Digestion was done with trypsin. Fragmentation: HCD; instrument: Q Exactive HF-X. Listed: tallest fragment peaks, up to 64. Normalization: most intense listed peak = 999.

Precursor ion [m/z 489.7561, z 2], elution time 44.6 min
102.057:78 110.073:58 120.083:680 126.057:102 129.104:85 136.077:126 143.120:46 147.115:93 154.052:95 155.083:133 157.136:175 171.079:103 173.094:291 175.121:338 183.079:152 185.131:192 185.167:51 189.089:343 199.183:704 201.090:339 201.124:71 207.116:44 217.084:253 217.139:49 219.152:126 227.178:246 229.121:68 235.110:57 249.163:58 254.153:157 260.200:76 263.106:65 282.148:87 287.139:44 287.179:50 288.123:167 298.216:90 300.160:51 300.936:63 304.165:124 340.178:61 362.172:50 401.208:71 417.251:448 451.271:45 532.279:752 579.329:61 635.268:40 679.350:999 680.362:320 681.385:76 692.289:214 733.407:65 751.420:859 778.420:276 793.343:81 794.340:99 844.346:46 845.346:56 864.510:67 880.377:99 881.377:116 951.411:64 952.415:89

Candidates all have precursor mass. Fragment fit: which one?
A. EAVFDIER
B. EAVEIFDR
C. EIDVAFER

Best fit: A
Matching b and y ions: 9 for A, 6 for B and 2 for C.

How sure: 0.99
Matched peaks: y5 = 679.350 | y4 = 532.279 | imm. F = 120.083 | y3 = 417.251 | b2 = 201.090 | y1 = 175.121 | a2 = 173.094 | y6 = 778.420 | b2-H2O = 183.079 | y2 = 304.165 | b3-H2O = 282.148 | a1 = 102.057 | internal DI = 229.121 | internal FD = 263.106 | y5++ = 340.178 | internal FD-CO = 235.110 | b3 = 300.160 | y2-NH3 = 287.139
Probably mixed in: LIATQYLR (2+, m/z 489.30): b2 = 227.178 | b3 = 298.216 | y3 = 451.271 | y4 = 579.329 | y6 = 751.420 | y7 = 864.510